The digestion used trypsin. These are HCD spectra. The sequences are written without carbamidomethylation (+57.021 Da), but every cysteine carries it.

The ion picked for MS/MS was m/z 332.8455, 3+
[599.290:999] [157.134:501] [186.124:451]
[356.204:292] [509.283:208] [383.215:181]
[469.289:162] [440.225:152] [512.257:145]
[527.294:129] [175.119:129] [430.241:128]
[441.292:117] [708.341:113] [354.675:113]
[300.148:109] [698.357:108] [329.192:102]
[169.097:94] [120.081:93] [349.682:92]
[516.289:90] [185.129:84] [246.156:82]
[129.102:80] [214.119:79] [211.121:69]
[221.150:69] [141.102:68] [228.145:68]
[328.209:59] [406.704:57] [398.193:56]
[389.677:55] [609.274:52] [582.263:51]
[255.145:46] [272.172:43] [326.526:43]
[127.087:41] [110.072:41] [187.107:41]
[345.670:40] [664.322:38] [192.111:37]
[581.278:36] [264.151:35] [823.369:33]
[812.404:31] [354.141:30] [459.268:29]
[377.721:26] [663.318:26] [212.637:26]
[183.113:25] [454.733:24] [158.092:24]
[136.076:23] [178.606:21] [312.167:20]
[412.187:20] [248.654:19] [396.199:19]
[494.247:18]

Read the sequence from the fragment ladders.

The neutral mass is 995.515 Da for the 3+ precursor at m/z 332.8455.

y-ion ladder, read starting at the C-terminus, from H2O plus a proton (19.018):
y1 175.119: +156.101 = R
y2 246.156: +71.037 = A
y3 383.215: +137.059 = H
y4 512.257: +129.042 = E
y5 599.290: +87.033 = S
y6 698.357: +99.067 = V
y7 812.404: +114.047 = N
From the last y ion to the whole peptide (MH+): 184.12 = a gap consistent with A + L/I

That gives {184.12}NVSEHAR; these steps do not settle the rest.

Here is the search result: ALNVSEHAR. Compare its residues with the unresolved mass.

- AL: calculated 184.121, observed 184.12
Calculated mass 995.515 Da; observed 995.515 Da.

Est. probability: 0.99
Marked peaks:
  110.072 immonium H
  157.134 a2
  158.092 y1-17
  169.097 internal VS-18
  175.119 y1
  185.129 b2
  186.124 internal NV-28
  187.107 internal VS
  192.111 y3^2+
  214.119 internal NV
  228.145 y2-18
  246.156 y2
  300.148 y5^2+
  349.682 y6^2+
  354.141 internal SEH
  383.215 y3
  398.193 y7-17^2+
  406.704 y7^2+
  454.733 y8-17^2+
  494.247 y4-18
  512.257 y4
  581.278 y5-18
  582.263 y5-17
  599.290 y5
  698.357 y6
  812.404 y7